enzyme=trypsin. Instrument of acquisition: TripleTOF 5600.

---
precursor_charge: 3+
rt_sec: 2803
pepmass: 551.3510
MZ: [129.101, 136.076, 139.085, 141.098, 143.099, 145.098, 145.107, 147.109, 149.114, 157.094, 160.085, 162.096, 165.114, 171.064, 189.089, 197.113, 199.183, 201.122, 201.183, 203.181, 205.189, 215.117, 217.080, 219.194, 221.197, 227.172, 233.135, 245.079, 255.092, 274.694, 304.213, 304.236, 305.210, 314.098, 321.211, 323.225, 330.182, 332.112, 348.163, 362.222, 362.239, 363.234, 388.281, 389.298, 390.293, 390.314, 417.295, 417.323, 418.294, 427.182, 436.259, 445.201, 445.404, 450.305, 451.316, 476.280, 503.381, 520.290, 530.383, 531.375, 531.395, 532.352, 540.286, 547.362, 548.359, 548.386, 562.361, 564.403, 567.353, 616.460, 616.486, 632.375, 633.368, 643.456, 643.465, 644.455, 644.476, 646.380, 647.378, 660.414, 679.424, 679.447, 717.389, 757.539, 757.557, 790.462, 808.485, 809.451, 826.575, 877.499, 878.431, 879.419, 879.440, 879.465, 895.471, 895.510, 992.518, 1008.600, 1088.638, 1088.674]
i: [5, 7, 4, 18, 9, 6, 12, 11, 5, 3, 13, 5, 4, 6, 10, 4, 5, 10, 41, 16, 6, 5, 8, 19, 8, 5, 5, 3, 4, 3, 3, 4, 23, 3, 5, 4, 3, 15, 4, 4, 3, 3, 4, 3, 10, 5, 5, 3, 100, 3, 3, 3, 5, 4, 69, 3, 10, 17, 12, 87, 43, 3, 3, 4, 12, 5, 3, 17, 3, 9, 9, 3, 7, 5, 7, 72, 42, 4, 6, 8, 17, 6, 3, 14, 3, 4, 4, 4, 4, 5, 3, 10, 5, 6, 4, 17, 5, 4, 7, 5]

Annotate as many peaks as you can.
mz,ion
451.316,y1+ +K(+304.21)
564.403,y2+ +L
679.424,y3+ +D
808.485,y4+ +E
895.510,y5+ +S
1008.600,y6+ +I
418.294,b1+ +(+304.21)-I
531.375,b2+ +L
644.455,b3+ +L
757.557,b4+ +I
1088.638,b7+ +SED
547.362,y2-NH3+
790.462,y4-H2O+
877.499,y5-H2O+
826.575,b5-H2O+
390.293,a1+
503.381,a2+
616.460,a3+
201.122,internal-IS
217.080,internal-SE
227.172,internal-LL
305.210,cleaved tag

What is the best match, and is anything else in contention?
(+304.21)-ILLISEDLK(+304.21) [99%]

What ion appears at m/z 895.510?
Peak at m/z 895.510, assigned y5+: the last 5 residues (SEDLK), charge 1+.